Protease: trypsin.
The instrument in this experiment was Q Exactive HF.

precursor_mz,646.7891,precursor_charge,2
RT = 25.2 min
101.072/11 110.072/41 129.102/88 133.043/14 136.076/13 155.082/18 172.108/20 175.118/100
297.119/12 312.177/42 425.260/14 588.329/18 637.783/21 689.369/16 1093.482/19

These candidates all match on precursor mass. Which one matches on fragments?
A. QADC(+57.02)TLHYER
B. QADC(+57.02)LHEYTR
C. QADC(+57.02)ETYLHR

Choice C (QADC(+57.02)ETYLHR).

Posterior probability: 99%
Peaks accounted for:
101.072,a1
110.072,immonium H
133.043,immonium C(cam)
136.076,immonium Y
172.108,a2
175.118,y1
297.119,b3-H2O
312.177,y2
425.260,y3
588.329,y4
637.783,p-H2O(2+)
689.369,y5
1093.482,y8